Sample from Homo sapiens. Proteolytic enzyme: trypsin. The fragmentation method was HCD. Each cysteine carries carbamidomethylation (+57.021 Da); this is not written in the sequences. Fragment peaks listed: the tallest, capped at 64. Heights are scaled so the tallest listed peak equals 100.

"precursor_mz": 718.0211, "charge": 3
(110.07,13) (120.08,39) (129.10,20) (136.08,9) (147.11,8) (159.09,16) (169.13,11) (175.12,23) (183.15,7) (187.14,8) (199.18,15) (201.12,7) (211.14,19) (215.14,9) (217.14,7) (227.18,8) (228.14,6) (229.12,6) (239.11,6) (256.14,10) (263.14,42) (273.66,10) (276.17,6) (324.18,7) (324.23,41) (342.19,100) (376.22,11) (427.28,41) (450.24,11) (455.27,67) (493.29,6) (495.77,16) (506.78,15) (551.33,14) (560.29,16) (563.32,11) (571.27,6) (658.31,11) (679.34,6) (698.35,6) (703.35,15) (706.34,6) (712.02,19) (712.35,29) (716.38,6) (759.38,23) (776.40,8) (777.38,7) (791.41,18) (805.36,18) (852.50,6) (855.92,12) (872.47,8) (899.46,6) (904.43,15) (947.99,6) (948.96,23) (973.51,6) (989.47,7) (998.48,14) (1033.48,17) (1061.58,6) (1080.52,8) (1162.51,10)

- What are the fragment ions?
  175.12 y1, 273.66 y4++, 776.40 y6, 495.77 y8++, 560.29 y9++, 855.92 y14++, 948.96 y15++, 256.14 b2, 571.27 b4, 805.36 b6, 904.43 b7, 1033.48 b8, 1162.51 b9, 989.47 b16++, 759.38 y6-NH3, 973.51 y8-NH3, 239.11 b2-NH3, 712.02 precursor-H2O+++, 120.08 imm F, 159.09 imm W, 712.35 precursor-H2O+++ iso1

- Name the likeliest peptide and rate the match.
  [Acetyl]-GRWESFVEETLTETNRR [99%]

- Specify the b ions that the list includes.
  b2, b4, b6, b7, b8, b9 and b16.